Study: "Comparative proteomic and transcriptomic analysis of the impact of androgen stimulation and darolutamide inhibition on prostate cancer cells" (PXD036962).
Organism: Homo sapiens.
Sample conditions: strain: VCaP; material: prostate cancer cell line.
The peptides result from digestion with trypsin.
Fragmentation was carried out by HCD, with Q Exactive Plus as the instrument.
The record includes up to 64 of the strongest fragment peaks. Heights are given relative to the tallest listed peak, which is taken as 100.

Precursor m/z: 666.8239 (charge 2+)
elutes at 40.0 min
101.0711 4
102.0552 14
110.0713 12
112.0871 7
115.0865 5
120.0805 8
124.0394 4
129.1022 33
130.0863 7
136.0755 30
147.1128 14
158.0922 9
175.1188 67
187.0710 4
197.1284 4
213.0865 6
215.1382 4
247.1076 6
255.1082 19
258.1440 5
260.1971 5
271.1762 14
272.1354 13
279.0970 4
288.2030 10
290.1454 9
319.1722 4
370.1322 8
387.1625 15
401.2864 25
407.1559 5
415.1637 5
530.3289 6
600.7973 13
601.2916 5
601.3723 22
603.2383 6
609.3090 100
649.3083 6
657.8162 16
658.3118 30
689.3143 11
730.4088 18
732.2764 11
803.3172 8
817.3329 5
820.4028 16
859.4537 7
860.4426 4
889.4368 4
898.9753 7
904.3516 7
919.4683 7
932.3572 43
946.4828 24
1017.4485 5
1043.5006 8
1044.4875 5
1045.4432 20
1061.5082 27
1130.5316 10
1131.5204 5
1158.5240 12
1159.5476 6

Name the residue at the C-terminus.
Arginine [R].

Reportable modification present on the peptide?
No reportable modification.

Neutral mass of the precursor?
The expression (m/z − 1.00728) × 2 evaluates to 1331.633 Da.

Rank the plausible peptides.
DRDSEEAEIIR (0.99)

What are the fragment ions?
175.1188 y1; 288.2030 y2; 401.2864 y3; 530.3289 y4; 601.3723 y5; 730.4088 y6; 859.4537 y7; 946.4828 y8; 1061.5082 y9; 609.3090 y10^2+; 272.1354 b2; 387.1625 b3; 603.2383 b5; 732.2764 b6; 803.3172 b7; 932.3572 b8; 1045.4432 b9; 1158.5240 b10; 158.0922 y1-NH3; 271.1762 y2-NH3; 1043.5006 y9-H2O; 1044.4875 y9-NH3; 600.7973 y10-NH3^2+; 255.1082 b2-NH3; 370.1322 b3-NH3; 1017.4485 a9; 1130.5316 a10; 657.8162 p-H2O^2+; 658.3118 p-NH3^2+; 102.0552 imm(E); 112.0871 imm(R-NH3)

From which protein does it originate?
Poly [ADP-ribose] polymerase 1 (PARP1, P09874), residues 805 to 815.

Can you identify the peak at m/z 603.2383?
Ion b5 is the peak at m/z 603.2383: the first 5 residues (DRDSE), charge 1+.